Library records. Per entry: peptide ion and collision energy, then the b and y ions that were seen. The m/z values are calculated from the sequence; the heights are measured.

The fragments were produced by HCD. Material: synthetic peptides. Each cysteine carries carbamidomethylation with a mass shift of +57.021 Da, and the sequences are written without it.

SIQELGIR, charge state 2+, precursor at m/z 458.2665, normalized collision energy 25
> Masse 175.119 Int. 0.07 (y_1+)
> Masse 201.123 Int. 0.23 (b_2+)
> Masse 229.658 Int. 0.02 (y_4++)
> Masse 288.203 Int. 0.03 (y_2+)
> Masse 329.182 Int. 0.06 (b_3+)
> Masse 345.224 Int. 0.21 (y_3+)
> Masse 358.208 Int. 0.16 (y_6++)
> Masse 414.751 Int. 0.03 (y_7++)
> Masse 458.225 Int. 0.04 (b_4+)
> Masse 458.309 Int. 0.19 (y_4+)
> Masse 587.351 Int. 0.34 (y_5+)
> Masse 715.410 Int. 1.00 (y_6+)

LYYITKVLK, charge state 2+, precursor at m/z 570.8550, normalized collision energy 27
> Masse 147.113 Int. 0.08 (y_1+)
> Masse 260.197 Int. 0.04 (y_2+)
> Masse 277.155 Int. 0.39 (b_2+)
> Masse 359.265 Int. 0.03 (y_3+)
> Masse 432.781 Int. 0.27 (y_7++)
> Masse 440.218 Int. 0.14 (b_3+)
> Masse 487.360 Int. 0.03 (y_4+)
> Masse 514.313 Int. 0.22 (y_8++)
> Masse 588.408 Int. 0.21 (y_5+)
> Masse 654.350 Int. 0.02 (b_5+)
> Masse 701.492 Int. 0.30 (y_6+)
> Masse 782.445 Int. 0.01 (b_6+)
> Masse 864.555 Int. 1.00 (y_7+)
> Masse 881.513 Int. 0.07 (b_7+)
> Masse 994.597 Int. 0.06 (b_8+)
> Masse 1027.619 Int. 0.17 (y_8+)

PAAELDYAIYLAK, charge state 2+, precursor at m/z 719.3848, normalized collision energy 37
> Masse 147.113 Int. 0.19 (y_1+)
> Masse 169.097 Int. 1.00 (b_2+)
> Masse 218.150 Int. 0.35 (y_2+)
> Masse 240.134 Int. 0.57 (b_3+)
> Masse 331.234 Int. 0.24 (y_3+)
> Masse 369.177 Int. 0.40 (b_4+)
> Masse 482.261 Int. 0.08 (b_5+)
> Masse 494.297 Int. 0.45 (y_4+)
> Masse 597.288 Int. 0.20 (b_6+)
> Masse 607.381 Int. 0.15 (y_5+)
> Masse 678.419 Int. 0.11 (y_6+)
> Masse 760.351 Int. 0.09 (b_7+)
> Masse 831.388 Int. 0.25 (b_8+)
> Masse 841.482 Int. 0.13 (y_7+)
> Masse 944.472 Int. 0.11 (b_9+)
> Masse 956.509 Int. 0.18 (y_8+)
> Masse 1069.593 Int. 0.13 (y_9+)
> Masse 1198.635 Int. 0.03 (y_10+)
> Masse 1269.672 Int. 0.10 (y_11+)
> Masse 1340.710 Int. 0.08 (y_12+)